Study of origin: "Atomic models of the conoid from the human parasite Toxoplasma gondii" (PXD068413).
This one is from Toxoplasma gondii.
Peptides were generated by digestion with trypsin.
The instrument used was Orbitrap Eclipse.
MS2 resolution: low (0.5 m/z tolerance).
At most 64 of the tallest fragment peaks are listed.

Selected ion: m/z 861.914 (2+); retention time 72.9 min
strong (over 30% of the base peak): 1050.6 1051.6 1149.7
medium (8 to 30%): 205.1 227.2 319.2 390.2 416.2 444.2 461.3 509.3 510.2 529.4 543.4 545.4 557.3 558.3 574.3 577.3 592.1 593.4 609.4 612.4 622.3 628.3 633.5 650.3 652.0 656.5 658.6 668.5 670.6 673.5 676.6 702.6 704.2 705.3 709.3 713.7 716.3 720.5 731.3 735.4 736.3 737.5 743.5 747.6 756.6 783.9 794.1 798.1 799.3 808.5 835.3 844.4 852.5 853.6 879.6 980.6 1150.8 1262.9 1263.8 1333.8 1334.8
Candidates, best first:
1. M[Oxidation]GNAAIVPFALDC[Carbamidomethyl]EAK (almost certain)
Modified residues: oxidation on M1 and carbamidomethylation on C13
Protein: Phosphoglycerate mutase family protein (TGME49_276210, S8GJA5)
Stretches of unproven order: M1-G2, P8-A10, D12-K16
Assigned peaks:
- 622.3: y5
- 735.4: y6
- 1050.6: y9
- 1149.7: y10
- 1262.9: y11
- 1333.8: y12
- 205.1: b2
- 319.2: b3
- 390.2: b4
- 461.3: b5
- 574.3: b6
- 673.5: b7
- 444.2: b5-NH3
- 557.3: b6-NH3
- 656.5: b7-NH3
- 1051.6: y9 isotope
- 1150.8: y10 isotope
- 1263.8: y11 isotope
- 1334.8: y12 isotope